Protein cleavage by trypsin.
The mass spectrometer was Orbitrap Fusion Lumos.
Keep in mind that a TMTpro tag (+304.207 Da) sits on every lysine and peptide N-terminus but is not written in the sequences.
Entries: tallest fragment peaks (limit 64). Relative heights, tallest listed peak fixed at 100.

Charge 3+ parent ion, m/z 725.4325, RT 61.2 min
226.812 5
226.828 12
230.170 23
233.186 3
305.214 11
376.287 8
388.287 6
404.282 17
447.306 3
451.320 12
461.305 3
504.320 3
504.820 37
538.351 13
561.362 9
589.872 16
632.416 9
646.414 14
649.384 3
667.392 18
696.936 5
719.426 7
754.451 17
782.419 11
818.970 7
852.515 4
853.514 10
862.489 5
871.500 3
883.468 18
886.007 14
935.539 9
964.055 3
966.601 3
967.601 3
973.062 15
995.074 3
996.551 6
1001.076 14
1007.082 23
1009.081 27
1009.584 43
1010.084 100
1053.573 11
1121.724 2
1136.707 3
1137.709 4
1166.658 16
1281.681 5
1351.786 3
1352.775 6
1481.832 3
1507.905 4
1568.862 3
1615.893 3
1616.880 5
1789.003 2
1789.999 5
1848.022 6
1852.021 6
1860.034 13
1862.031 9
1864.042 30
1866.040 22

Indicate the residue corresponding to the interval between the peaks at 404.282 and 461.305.
Subtraction gives 57.023, which matches the residue mass of glycine (G) (57.021).

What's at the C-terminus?
Lysine, written K.

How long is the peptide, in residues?
Number of residues: 12.

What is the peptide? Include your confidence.
VGKDLGLTDESK 0.99

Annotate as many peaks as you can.
451.320: y1 | 538.351: y2 | 667.392: y3 | 782.419: y4 | 883.468: y5 | 996.551: y6 | 1053.573: y7 | 1166.658: y8 | 1281.681: y9 | 886.007: y11^2 | 404.282: b1 | 461.305: b2 | 447.306: b3^2 | 504.820: b4^2 | 1121.724: b5 | 561.362: b5^2 | 589.872: b6^2 | 646.414: b7^2 | 696.936: b8^2 | 1507.905: b9 | 754.451: b9^2 | 818.970: b10^2 | 862.489: b11^2 | 649.384: y3-18 | 376.287: a1 | 719.426: precursor-18^3 | 305.214: cleaved tag

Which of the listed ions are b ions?
b1, b2, b3, b4, b5, b6, b7, b8, b9, b10 and b11.

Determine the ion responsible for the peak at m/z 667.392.
The identity of the m/z 667.392 peak is y3: the last 3 residues (ESK), charge 1+.